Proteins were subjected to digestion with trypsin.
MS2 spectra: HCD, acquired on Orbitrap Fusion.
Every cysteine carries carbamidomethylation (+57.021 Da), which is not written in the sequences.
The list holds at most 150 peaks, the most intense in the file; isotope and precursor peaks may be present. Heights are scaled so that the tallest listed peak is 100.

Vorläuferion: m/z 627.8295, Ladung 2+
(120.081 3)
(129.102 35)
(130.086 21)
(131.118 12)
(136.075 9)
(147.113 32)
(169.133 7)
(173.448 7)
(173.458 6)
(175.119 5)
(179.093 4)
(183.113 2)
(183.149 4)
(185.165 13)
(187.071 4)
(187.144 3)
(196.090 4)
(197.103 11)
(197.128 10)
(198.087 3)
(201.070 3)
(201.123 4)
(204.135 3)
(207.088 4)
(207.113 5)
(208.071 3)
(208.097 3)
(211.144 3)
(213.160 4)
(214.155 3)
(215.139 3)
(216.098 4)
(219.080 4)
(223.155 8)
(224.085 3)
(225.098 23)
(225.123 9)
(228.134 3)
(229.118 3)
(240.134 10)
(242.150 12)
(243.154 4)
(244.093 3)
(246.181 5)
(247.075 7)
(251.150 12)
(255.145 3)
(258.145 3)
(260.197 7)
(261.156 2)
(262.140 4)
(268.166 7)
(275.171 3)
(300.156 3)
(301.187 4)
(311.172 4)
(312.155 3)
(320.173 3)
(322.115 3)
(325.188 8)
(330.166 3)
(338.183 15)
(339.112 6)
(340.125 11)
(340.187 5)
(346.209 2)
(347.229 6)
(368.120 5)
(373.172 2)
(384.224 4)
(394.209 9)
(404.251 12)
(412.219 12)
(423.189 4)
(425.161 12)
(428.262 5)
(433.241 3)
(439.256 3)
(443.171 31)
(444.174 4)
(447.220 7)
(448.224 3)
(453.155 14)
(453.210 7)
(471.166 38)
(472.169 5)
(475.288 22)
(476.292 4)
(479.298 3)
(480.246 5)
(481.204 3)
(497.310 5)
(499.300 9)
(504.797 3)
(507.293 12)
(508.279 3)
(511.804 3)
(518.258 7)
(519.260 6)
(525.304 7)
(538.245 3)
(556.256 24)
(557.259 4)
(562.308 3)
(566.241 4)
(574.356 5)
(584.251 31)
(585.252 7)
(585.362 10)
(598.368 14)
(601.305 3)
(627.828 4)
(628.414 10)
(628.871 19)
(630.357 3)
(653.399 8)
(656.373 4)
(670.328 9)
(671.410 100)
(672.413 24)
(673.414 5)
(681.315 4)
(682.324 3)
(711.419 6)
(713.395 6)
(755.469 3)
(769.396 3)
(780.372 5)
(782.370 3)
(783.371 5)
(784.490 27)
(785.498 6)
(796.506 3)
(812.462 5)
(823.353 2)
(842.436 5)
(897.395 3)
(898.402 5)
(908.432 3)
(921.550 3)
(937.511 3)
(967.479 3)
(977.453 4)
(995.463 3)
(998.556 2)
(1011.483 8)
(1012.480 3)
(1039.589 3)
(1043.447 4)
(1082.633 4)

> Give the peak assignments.
147.11 y(1) +K, 260.20 y(2) +I, 347.23 y(3) +S, 404.25 y(4) +G, 475.29 y(5) +A, 574.36 y(6) +V, 671.41 y(7) +P, 784.49 y(8) +L, 921.55 y(9) +H, 504.80 y(10) 2+ +S, 562.31 y(11) 2+ +D, 247.08 b(2) +MD, 471.17 b(4) +SH, 584.25 b(5) +L, 780.37 b(7) +PV, 908.43 b(9) +AG, 995.46 b(10) +S, 129.10 y(1)-H2O, 130.09 y(1)-NH3, 653.40 y(7)-H2O, 453.16 b(4)-H2O, 566.24 b(5)-H2O, 977.45 b(10)-H2O, 219.08 a(2), 443.17 a(4), 556.26 a(5), 627.83 prec 2+, 198.09 internal AGS-H2O, 216.10 internal AGS, 228.13 internal VAG, 240.13 internal GSI-H2O, 258.15 internal GSI, 268.17 internal PVA, 320.17 internal SHL-H2O, 322.12 internal DSH-H2O, 325.19 internal PVAG, 338.18 internal SHL, 340.13 internal DSH, 412.22 internal PVAGS, 453.21 internal DSHL, 525.30 internal PVAGSI, 444.17 a(4) 13C, 472.17 b(4) 13C, 476.29 y(5) 13C, 557.26 a(5) 13C, 585.25 b(5) 13C, 672.41 y(7) 13C, 673.41 y(7) 13C2, 785.50 y(8) 13C

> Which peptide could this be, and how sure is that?
MDSHLPVAGSIK
ID confidence: firm

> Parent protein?
Probable D-serine dehydratase (dsdA, Q8RFX6), residues 104 to 115.

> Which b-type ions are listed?
b2, b4, b5, b7, b9 and b10.

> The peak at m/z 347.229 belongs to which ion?
What appears at m/z 347.229 is y(3), namely the last 3 residues (SIK), charge 1+.

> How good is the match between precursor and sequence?
The m/z calculates to 627.8292, so the error is +0.5 ppm.